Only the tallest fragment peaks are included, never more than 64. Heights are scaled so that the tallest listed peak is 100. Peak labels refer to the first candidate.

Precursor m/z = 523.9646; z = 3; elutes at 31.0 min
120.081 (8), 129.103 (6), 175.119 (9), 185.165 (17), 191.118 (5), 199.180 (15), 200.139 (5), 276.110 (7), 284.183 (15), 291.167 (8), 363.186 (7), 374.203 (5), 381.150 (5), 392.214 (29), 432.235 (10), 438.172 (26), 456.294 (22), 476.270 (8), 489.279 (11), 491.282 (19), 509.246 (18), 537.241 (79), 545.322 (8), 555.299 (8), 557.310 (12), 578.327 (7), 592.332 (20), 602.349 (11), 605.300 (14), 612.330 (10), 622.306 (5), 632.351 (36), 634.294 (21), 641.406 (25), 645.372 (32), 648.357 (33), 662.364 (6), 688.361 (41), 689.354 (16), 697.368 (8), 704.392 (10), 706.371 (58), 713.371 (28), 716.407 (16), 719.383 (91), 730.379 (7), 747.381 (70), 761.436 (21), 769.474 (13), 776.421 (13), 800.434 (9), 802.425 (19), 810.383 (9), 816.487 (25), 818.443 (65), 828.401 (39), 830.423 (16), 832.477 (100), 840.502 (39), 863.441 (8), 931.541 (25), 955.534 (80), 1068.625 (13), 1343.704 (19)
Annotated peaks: 175.119 -> y(1), 199.180 -> a(2), 284.183 -> y(5)-NH3++, 456.294 -> y(4), 578.327 -> y(11)++, 641.406 -> y(6), 730.379 -> b(7), 769.474 -> y(7), 840.502 -> y(8), 955.534 -> y(9), 1068.625 -> y(10), 1343.704 -> y(13)
Shortlist:
1. IIGMSIDAQGKPALR (0.99)
Modifications: none
Elemental formula: C68H120N20O20S
Precursor error: +0.7 ppm
Intensity explained: 18%
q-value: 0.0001
Species: Chlamydomonas reinhardtii
Residues whose order the peaks leave open: G3-M4, G10-K11, P12-L14
Likely interfering peptide: DQHGVPLINTVTGSK [z=3] - 291.167 -> y(3), 381.150 -> b(3), 392.214 -> y(4), 438.172 -> b(4), 491.282 -> y(5), 537.241 -> b(5), 592.332 -> y(6), 634.294 -> b(6), 706.371 -> y(7), 747.381 -> b(7)

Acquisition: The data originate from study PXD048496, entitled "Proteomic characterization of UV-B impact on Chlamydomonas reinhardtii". Source species: Chlamydomonas reinhardtii. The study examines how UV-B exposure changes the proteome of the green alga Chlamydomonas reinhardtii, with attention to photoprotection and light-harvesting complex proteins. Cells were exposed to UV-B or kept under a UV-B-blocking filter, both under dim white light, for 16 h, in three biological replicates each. Experimental condition: material: cells, membrane-enriched pellet; treatment: control (UV-B blocked); time: 16 h; medium: High Salt Medium. Enzyme: trypsin. The peptides were measured on Q Exactive HF.